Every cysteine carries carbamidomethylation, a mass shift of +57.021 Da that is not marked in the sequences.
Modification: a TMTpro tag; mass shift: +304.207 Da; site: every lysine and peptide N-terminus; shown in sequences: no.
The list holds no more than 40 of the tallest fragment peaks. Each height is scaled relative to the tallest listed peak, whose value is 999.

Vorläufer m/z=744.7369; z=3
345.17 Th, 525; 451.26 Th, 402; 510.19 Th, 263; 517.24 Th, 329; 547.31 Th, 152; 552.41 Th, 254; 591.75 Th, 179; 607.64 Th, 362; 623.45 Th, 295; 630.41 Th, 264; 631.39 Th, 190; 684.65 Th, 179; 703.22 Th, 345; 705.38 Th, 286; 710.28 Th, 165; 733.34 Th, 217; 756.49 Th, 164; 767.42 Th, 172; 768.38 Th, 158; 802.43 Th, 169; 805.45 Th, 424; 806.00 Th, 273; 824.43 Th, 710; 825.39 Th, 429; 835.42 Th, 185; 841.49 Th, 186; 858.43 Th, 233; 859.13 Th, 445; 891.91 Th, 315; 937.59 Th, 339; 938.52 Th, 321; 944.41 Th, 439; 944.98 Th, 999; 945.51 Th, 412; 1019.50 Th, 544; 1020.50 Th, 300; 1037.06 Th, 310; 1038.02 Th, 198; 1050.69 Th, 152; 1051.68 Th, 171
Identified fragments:
345.17,y3+
510.19,y14+++ or b7++
517.24,y5+
547.31,b2+
607.64,y11++
630.41,y6+
705.38,b4+
733.34,b11++
767.42,y7+
824.43,y8+
825.39,y8+ isotope
858.43,b13++
937.59,y9+
944.98,b15++
1019.50,b7+
1020.50,b7+ isotope
1050.69,y10+
Putative peptide: LESAQADYLLGHLGDIGR
Chance of being right: 0.99
Chemical formula: C92[13C]7H159N25[15N]2O31
Calculated mass: 2231.1871 Da
Mass error: +0.8 ppm
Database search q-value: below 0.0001
From protein: Geranyl diphosphate 2-C-methyltransferase (KY5_0685, A0A291Q2F3)
Location: 85-102
Neutral mass: 2231.189 Da

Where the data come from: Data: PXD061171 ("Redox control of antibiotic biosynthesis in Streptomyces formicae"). Species: Streptomyces formicae. Sample conditions: material: whole-cell biomass; medium: SFM agar; time: 5 days growth. The proteins were cleaved with trypsin. MS2 spectra: CID, acquired on Orbitrap Eclipse. Fragment m/z values are accurate only to about 0.5.